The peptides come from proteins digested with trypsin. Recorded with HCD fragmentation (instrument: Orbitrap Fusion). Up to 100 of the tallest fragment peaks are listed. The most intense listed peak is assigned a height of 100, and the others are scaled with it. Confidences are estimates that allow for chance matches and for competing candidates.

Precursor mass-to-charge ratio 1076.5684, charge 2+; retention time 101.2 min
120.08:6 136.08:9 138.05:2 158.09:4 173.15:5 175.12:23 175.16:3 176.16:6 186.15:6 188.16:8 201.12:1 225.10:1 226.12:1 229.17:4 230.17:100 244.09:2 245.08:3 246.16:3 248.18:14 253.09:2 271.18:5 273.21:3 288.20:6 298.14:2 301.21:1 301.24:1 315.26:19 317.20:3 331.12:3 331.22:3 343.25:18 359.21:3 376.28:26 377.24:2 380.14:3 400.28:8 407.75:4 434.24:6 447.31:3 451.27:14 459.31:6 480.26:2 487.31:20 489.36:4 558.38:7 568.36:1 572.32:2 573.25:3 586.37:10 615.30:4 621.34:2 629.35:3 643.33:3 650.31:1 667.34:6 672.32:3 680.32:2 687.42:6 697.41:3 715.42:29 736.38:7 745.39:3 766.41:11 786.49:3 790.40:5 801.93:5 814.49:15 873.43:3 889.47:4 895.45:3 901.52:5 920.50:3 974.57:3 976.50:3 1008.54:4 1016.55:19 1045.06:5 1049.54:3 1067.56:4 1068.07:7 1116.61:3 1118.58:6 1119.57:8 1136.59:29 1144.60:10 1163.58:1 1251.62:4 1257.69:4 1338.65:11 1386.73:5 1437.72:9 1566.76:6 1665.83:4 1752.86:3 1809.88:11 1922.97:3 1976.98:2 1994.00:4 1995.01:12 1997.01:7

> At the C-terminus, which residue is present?
R = arginine.

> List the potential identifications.
[TMT6plex]-LGSVEVSDQLEVSEYLR
How sure: secure, 99%

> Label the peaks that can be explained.
immonium Y 136.08 | y1-NH3 158.09 | y1 175.12 | cleaved tag 230.17 | DQ internal 244.09 | y2-NH3 271.18 | y2 288.20 | a1 315.26 | SDQ internal 331.12 | b1 343.25 | SEY internal 380.14 | b2 400.28 | y3-NH3 434.24 | y3 451.27 | a3 459.31 | b3 487.31 | a4 558.38 | b4-H2O 568.36 | b4 586.37 | y5-NH3 650.31 | y5 667.34 | a5 687.42 | b5-H2O 697.41 | b5 715.42 | y6 766.41 | a6 786.49 | b6 814.49 | y7 895.45 | b7 901.52 | y8 1008.54 | b8 1016.55 | prec-H2O(2+) 1067.56 | prec-NH3(2+) 1068.07 | a9 1116.61 | y9-H2O 1118.58 | y9-NH3 1119.57 | y9 1136.59 | b9 1144.60 | y10 1251.62 | b10 1257.69 | y11 1338.65 | b11 1386.73 | y12 1437.72 | y13 1566.76 | y14 1665.83 | y15 1752.86 | y16 1809.88

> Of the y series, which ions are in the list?
y1, y2, y3, y5, y6, y7, y8, y9, y10, y11, y12, y13, y14, y15 and y16.

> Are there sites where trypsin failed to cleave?
None present.